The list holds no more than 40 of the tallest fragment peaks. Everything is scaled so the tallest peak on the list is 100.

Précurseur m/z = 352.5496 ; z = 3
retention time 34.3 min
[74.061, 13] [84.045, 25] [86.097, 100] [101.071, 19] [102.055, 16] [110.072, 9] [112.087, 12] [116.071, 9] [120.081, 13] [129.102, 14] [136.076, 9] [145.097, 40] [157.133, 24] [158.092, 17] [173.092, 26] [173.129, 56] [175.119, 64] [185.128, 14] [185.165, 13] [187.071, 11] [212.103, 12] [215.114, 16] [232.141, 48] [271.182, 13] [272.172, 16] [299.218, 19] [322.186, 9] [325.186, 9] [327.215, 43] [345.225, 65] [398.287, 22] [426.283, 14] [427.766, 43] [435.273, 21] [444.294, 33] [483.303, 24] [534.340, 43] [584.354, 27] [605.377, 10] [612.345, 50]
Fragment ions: imm. E-H2O 84.045, imm. L/I 86.097, imm. E 102.055, imm. R-NH3 112.087, y1-NH3 158.092, y1 175.119, internal GE 187.071, y2-NH3 215.114, y2 232.141, a3 299.218, b3 327.215, y3 345.225, a4 398.287, b4 426.283, y4 444.294, b5 483.303, a6 584.354, b6 612.345
Rank 1: RGLVGEVIGR
Confidence in the match: very strong, 99%
Modifications: none; Elemental formula: C45H82N16O13; Calculated mass: 1054.6247 Da; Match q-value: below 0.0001

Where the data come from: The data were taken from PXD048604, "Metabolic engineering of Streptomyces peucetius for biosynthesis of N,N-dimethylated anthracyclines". Sample: Streptomyces peucetius subsp. caesius. Cleavage enzyme: trypsin. How were the spectra acquired? On Q Exactive HF, using HCD.